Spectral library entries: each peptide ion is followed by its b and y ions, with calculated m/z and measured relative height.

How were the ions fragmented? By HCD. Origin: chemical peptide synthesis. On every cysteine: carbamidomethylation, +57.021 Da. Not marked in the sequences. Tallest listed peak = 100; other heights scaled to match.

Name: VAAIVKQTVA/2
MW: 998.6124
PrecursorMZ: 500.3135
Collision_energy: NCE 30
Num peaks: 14
171.113 100 b(2)
189.123 13 y(2)
242.150 65 b(3)
355.234 24 b(4)
406.255 10 b(8)++
418.230 7 y(4)
454.302 11 b(5)
546.325 26 y(5)
645.393 38 y(6)
758.477 17 y(7)
811.504 47 b(8)
829.514 34 y(8)
900.551 13 y(9)
910.572 4 b(9)

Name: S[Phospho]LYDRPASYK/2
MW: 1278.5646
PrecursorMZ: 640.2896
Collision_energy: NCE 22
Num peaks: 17
147.113 26 y(1)
281.090 5 b(2)
310.176 16 y(2)
361.203 6 y(6)++
397.208 12 y(3)
444.153 11 b(3)
500.248 71 y(8)++
556.790 100 y(9)++
559.180 25 b(4)
565.298 29 y(5)
715.281 17 b(5)
721.399 72 y(6)
836.426 19 y(7)
883.371 6 b(7)
970.403 10 b(8)
999.489 9 y(8)
1133.466 20 b(9)

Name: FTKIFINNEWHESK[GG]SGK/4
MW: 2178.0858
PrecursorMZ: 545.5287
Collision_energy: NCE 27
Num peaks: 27
147.113 6 y(1)
204.134 3 y(2)
249.123 9 b(2)
291.166 7 y(3)
319.189 4 b(5)++
375.731 2 b(6)++
377.218 4 b(3)
432.753 4 b(7)++
443.723 8 y(7)++
490.302 12 b(4)
514.915 4 y(12)+++
536.762 33 y(8)++
601.283 19 y(9)++
620.336 12 y(5)
630.316 5 b(14)+++
637.371 46 b(5)
644.331 32 y(15)+++
658.305 62 y(10)++
678.013 40 y(16)+++
678.334 39 b(16)+++
715.326 100 y(11)++
749.379 17 y(6)
771.868 18 y(12)++
845.403 20 y(13)++
886.438 13 y(7)
901.945 25 y(14)++
1072.517 4 y(8)

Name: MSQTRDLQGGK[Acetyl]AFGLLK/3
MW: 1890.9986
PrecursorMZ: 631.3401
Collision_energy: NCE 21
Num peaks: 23
147.113 23 y(1)
219.080 5 b(2)
260.197 5 y(2)
416.703 6 b(7)++
430.302 7 y(4)
438.271 8 y(8)++
466.782 40 y(9)++
480.732 39 b(8)++
509.243 8 b(9)++
530.811 9 y(10)++
537.753 7 b(10)++
577.371 9 y(5)
648.408 36 y(6)
658.325 7 b(12)++
760.370 9 b(14)++
773.441 36 y(14)++
832.398 27 b(7)
837.470 66 y(15)++
873.454 10 b(16)++
875.535 20 y(8)
880.986 100 y(16)++
932.556 69 y(9)
960.457 22 b(8)

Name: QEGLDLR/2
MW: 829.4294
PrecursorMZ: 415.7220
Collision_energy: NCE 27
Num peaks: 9
175.119 11 y(1)
258.108 4 b(2)
258.661 2 y(4)++
287.171 1 y(5)++
288.203 100 y(2)
403.230 57 y(3)
516.314 6 y(4)
573.336 58 y(5)
702.378 7 y(6)

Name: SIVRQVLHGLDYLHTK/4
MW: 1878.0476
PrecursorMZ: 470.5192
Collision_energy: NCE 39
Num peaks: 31
147.113 32 y(1)
193.113 16 y(3)++
201.123 29 b(2)
228.650 2 b(4)++
248.160 47 y(2)
249.655 3 y(4)++
292.679 7 b(5)++
342.214 2 b(6)++
361.858 4 y(9)+++
385.219 55 y(3)
456.293 23 b(4)
461.258 2 b(12)+++
467.285 33 b(8)++
495.796 42 b(9)++
498.303 20 y(4)
542.283 9 y(9)++
552.338 8 b(10)++
560.318 5 y(14)+++
584.352 36 b(5)
609.851 100 b(11)++
648.359 6 y(11)++
661.367 14 y(5)
683.420 46 b(6)
691.383 6 b(12)++
776.394 19 y(6)
796.504 77 b(7)
889.478 3 y(7)
933.563 5 b(8)
946.499 18 y(8)
1083.558 3 y(9)
1218.695 3 b(11)

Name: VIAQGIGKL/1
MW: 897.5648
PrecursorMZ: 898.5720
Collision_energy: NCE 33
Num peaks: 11
213.160 79 b(2)
260.197 27 y(2)
284.197 35 b(3)
317.218 80 y(3)
412.255 17 b(4)
430.302 34 y(4)
469.277 100 b(5)
487.324 90 y(5)
582.361 18 b(6)
615.382 23 y(6)
686.420 85 y(7)

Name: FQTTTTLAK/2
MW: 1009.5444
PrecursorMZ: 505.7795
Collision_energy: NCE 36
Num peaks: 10
147.113 30 y(1)
218.150 44 y(2)
276.134 46 b(2)
331.234 26 y(3)
377.182 3 b(3)
432.282 25 y(4)
533.329 25 y(5)
634.377 35 y(6)
735.425 100 y(7)
863.483 3 y(8)

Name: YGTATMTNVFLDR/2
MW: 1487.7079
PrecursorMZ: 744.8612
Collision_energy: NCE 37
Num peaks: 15
175.119 100 y(1)
221.092 53 b(2)
290.146 18 y(2)
322.140 27 b(3)
393.177 3 b(4)
403.230 16 y(3)
550.298 46 y(4)
649.367 20 y(5)
763.410 40 y(6)
864.457 81 y(7)
995.498 68 y(8)
1096.546 73 y(9)
1167.583 35 y(10)
1268.630 6 y(11)
1325.652 14 y(12)

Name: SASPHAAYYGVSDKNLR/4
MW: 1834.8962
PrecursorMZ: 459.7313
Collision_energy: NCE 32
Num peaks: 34
159.076 48 b(2)
175.119 12 y(1)
240.614 4 b(5)++
246.108 2 b(3)
265.674 13 y(4)++
288.203 7 y(2)
323.188 7 y(5)++
366.704 40 y(6)++
393.182 8 b(8)++
402.246 23 y(3)
416.238 11 y(7)++
444.749 29 y(8)++
480.220 3 b(5)
498.588 100 y(13)+++
526.280 34 y(9)++
530.341 39 y(4)
530.939 29 y(14)+++
559.950 6 y(15)+++
583.629 2 y(16)+++
607.812 16 y(10)++
622.294 2 b(7)
643.330 24 y(11)++
645.368 25 y(5)
678.849 40 y(12)++
732.400 92 y(6)
747.378 23 y(13)++
785.358 2 b(8)
795.905 4 y(14)++
831.468 10 y(7)
888.490 37 y(8)
1051.553 12 y(9)
1214.616 4 y(10)
1285.654 4 y(11)
1356.691 2 y(12)

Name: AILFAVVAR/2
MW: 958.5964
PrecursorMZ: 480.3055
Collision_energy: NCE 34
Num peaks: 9
175.119 16 y(1)
185.128 61 b(2)
246.156 5 y(2)
298.213 16 b(3)
345.224 13 y(3)
444.293 27 y(4)
515.330 81 y(5)
662.398 100 y(6)
775.482 91 y(7)